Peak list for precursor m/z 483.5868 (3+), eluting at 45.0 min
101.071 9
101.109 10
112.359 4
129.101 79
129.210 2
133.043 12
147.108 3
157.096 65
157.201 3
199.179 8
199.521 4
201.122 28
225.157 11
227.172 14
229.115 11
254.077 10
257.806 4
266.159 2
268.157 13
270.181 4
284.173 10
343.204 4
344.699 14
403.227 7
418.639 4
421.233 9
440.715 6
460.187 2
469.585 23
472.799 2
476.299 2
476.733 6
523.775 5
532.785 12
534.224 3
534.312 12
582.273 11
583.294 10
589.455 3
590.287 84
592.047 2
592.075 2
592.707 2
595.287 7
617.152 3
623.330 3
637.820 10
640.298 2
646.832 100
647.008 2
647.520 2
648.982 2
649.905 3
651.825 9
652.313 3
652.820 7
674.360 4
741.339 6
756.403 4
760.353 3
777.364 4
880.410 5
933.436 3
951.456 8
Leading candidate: (carb)-LLDIAC(cam)WIHHK (confidence 85%)
Modified residues: carbamylation on the N-terminus and carbamidomethylation on C6 | Monoisotopic mass: 1447.7394 Da | Mass error: -0.6 ppm | Bonds covered: 9 of 10 | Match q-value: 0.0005 | Source protein: Cathepsin D (CTSD, P07339) | Position in protein: 112-122 | Order not fixed by the main ion series: C6-W7
Fragment ions: 129.101 a1; 133.043 imm(C(cam)); 157.096 b1; 266.159 y2-H2O; 270.181 b2; 284.173 y2; 421.233 y3; 440.715 y6^2; 460.187 internal DIAC(cam); 532.785 y8^2; 534.312 y4; 583.294 b9^2; 590.287 y9^2; 637.820 y10-H2O^2; 646.832 y10^2; 651.825 b10^2; 880.410 y6; 951.456 y7

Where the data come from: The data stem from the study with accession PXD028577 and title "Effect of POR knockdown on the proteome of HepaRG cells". organism=Homo sapiens. Sample conditions: strain: HepaRG; material: differentiated HepaRG cells. Cleaved with trypsin. Which instrument? 6550 iFunnel Q-TOF LC/MS.